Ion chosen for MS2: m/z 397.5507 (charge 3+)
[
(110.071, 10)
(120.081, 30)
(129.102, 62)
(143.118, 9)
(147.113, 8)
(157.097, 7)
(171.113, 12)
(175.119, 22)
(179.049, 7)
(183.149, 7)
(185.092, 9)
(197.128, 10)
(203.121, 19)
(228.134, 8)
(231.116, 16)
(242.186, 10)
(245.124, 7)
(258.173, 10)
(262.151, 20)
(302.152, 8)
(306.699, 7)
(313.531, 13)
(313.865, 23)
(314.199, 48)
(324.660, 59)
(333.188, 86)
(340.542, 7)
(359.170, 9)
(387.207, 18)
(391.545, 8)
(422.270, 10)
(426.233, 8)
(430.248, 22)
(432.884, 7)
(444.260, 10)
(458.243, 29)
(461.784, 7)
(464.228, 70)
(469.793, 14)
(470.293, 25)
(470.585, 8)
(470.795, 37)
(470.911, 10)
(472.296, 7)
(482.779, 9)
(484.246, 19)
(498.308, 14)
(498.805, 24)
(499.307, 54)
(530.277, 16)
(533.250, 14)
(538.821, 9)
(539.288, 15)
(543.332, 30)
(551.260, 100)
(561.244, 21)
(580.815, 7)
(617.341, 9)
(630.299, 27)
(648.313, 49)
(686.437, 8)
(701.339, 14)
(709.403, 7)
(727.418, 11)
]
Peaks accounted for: 175.119 [y(1) +R] | 262.151 [y(2) +S] | 333.188 [y(3) +A] | 464.228 [y(4) +M] | 551.260 [y(5) +S] | 648.313 [y(6) +P] | 324.660 [y(6)(2+)] | 242.186 [b(2) +IK] | 472.296 [b(4) +MV] | 543.332 [b(5) +A] | 727.418 [b(7) +PS] | 245.124 [y(2)-NH3] | 533.250 [y(5)-H2O] | 630.299 [y(6)-H2O] | 701.339 [y(7)-H2O] | 530.277 [y(10)-H2O(2+)] | 709.403 [b(7)-H2O] | 391.545 [prec-H2O(3+)] | 143.118 [int. VA-CO] | 157.097 [int. PS-CO] | 171.113 [int. VA] | 185.092 [int. PS] | 203.121 [int. MV-CO] | 231.116 [int. MV] | 302.152 [int. MVA] | 430.248 [int. KMVA]
Proposed sequence: IKMVAPSMASR (confidence 99%)
Formula: C50H91N15O14S2; Precursor mass error: -0.7 ppm; Intensity explained: 51%; Cleavages seen: 8 of 10; Measured neutral mass: 1189.630 Da

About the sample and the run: Fragmentation mode: HCD. Origin: chemical peptide synthesis.